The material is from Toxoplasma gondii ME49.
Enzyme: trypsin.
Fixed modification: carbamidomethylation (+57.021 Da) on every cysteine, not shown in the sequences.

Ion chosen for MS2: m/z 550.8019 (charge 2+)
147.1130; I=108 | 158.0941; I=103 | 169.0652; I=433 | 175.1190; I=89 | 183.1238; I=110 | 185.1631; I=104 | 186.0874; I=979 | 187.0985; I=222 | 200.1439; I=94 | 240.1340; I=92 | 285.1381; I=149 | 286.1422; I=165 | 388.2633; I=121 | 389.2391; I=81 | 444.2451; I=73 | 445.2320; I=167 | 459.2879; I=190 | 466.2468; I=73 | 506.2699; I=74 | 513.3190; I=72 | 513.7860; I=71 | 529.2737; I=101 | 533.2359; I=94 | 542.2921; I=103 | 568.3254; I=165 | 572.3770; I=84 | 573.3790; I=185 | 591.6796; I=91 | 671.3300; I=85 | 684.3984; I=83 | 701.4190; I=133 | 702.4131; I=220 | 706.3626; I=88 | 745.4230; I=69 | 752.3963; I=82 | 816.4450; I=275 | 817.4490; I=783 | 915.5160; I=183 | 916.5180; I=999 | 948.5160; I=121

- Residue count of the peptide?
  Length: 11 residues.

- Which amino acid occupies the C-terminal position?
  Lysine [K].

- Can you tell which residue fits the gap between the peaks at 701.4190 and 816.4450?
  The peaks are 115.0260 apart, matching aspartate (D) with residue mass 115.0269.

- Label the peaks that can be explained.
  147.1130 (y1 +K), 459.2879 (y5), 572.3770 (y6 +I), 701.4190 (y7 +E), 816.4450 (y8 +D), 915.5160 (y9 +V), 186.0874 (b2 +GQ), 684.3984 (y7-NH3), 158.0941 (a2), 542.2921 (precursor-NH3++)

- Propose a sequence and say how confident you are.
  GQVDEIAGALK 0.99